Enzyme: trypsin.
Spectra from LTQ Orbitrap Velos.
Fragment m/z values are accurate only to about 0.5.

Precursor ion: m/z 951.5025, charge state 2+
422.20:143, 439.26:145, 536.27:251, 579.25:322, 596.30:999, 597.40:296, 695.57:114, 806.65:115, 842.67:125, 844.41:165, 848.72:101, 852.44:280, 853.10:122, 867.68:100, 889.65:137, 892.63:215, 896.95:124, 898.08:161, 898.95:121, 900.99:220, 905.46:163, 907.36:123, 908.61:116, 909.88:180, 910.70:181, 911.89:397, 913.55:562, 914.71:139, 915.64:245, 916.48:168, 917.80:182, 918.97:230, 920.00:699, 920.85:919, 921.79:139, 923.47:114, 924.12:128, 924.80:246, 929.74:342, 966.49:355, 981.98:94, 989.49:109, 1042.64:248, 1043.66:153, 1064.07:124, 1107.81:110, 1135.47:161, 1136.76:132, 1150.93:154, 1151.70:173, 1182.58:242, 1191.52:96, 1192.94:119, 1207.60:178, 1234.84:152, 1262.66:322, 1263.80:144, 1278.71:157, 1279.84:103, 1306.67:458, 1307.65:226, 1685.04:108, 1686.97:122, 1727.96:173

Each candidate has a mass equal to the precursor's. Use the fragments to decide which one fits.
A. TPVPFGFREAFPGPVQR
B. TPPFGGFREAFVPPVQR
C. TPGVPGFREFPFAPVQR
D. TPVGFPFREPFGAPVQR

It's B: TPPFGGFREAFVPPVQR. For the b and y ions, the match counts are 4 for A, 11 for B, 3 for C and 4 for D.

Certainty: 0.99
Matched peaks: 596.30 (y5), 913.55 (y8), 1306.67 (b12), 597.40 (y5 isotope), 852.44 (y15++), 1042.64 (y9), 1307.65 (b12 isotope), 900.99 (y16++), 1207.60 (b11), 1727.96 (b16), 1278.71 (a12), 1043.66 (y9 isotope), 914.71 (y8 isotope), 695.57 (y6), 989.49 (b9)